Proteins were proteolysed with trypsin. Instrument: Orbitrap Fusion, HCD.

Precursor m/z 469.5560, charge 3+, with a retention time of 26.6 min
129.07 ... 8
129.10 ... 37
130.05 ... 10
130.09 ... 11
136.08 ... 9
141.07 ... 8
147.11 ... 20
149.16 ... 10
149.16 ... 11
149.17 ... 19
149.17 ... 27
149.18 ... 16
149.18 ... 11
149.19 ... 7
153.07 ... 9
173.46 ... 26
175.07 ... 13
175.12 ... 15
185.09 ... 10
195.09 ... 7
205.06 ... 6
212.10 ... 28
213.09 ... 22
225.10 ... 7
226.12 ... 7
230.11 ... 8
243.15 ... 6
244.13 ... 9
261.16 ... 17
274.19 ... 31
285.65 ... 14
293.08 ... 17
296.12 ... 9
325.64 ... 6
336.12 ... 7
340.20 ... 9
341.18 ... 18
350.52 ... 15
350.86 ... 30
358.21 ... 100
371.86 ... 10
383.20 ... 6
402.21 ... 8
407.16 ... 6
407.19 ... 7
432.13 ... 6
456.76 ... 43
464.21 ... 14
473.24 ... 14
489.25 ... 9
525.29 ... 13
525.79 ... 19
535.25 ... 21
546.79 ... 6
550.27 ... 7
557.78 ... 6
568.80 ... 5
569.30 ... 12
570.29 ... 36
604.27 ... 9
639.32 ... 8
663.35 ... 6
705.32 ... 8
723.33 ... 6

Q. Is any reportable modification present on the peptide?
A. No modifications to list.

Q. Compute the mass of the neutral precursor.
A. 1405.646 Da, found by subtracting 1.00728 from the m/z and multiplying the difference by 3.

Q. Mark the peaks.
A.
m/z 129.10: y1-H2O
m/z 130.09: y1-NH3
m/z 136.08: imm(Y)
m/z 147.11: y1
m/z 244.13: y2-NH3
m/z 261.16: y2
m/z 285.65: y5++
m/z 336.12: internal YDG
m/z 340.20: y3-H2O
m/z 341.18: y3-NH3
m/z 358.21: y3
m/z 407.16: internal YDGA
m/z 407.19: b3
m/z 464.21: b4
m/z 473.24: y4
m/z 535.25: b5
m/z 570.29: y5
m/z 604.27: b6-H2O
m/z 705.32: b7-H2O
m/z 723.33: b7

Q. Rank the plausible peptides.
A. KYDGASTNPDPNK - high

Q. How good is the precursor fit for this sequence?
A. The calculated value is m/z 469.5564, and the resulting error is -0.9 ppm.